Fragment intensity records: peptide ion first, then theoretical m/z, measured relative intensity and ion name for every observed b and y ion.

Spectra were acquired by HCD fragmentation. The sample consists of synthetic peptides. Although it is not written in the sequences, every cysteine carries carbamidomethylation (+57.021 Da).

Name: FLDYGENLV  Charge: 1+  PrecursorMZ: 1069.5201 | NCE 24
(261.160 10) [b2]
(345.213 20) [y3]
(376.187 80) [b3]
(474.256 20) [y4]
(531.277 70) [y5]
(539.250 40) [b4]
(596.271 50) [b5]
(694.341 170) [y6]
(725.314 280) [b6]
(809.368 110) [y7]
(839.357 330) [b7]
(952.441 999) [b8]

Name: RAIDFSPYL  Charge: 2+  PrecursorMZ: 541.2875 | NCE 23
(132.102 200) [y1]
(295.165 30) [y2]
(341.230 20) [b3]
(345.682 50) [b6++]
(392.218 519) [y3]
(394.208 240) [b7++]
(456.257 40) [b4]
(475.740 60) [b8++]
(479.250 60) [y4]
(603.325 100) [b5]
(690.357 999) [b6]
(950.473 480) [b8]

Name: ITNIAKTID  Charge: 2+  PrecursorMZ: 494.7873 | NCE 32
(134.045 210) [y1]
(215.139 719) [b2]
(247.129 50) [y2]
(329.182 480) [b3]
(348.177 90) [y3]
(428.269 20) [b8++]
(438.245 20) [y8++]
(442.266 80) [b4]
(476.271 460) [y4]
(513.303 30) [b5]
(547.309 999) [y5]
(641.398 200) [b6]
(660.393 320) [y6]
(742.446 370) [b7]
(774.436 549) [y7]
(875.483 380) [y8]

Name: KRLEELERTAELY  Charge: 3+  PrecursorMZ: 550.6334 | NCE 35
(182.081 669) [y1]
(285.203 10) [b2]
(295.165 60) [y2]
(527.330 10) [b4]
(527.804 30) [b8++]
(613.846 80) [b10++]
(656.373 40) [b5]
(678.367 999) [b11++]
(734.910 200) [b12++]

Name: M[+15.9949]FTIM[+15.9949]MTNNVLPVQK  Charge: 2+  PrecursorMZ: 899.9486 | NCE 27
(275.171 100) [y2]
(295.111 200) [b2]
(396.159 100) [b3]
(471.293 999) [y4]
(584.377 166) [y5]
(911.531 67) [y8]
(1012.579 100) [y9]
(1143.619 133) [y10]
(1215.521 67) [b10]
(1290.654 200) [y11]
(1403.739 67) [y12]

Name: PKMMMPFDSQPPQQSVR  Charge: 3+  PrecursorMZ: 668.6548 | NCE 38
(175.119 120) [y1]
(226.155 110) [b2]
(274.187 20) [y2]
(357.195 70) [b3]
(357.698 230) [y6++]
(358.668 10) [b6++]
(361.219 60) [y3]
(406.225 390) [y7++]
(488.236 100) [b4]
(489.278 90) [y4]
(489.716 20) [b8++]
(617.337 130) [y5]
(619.276 140) [b5]
(714.389 569) [y6]
(811.442 999) [y7]
(863.398 20) [b7]
(939.501 20) [y8]
(978.425 20) [b8]
(1026.533 40) [y9]
(1065.457 20) [b9]
(1141.560 30) [y10]
(1193.515 20) [b10]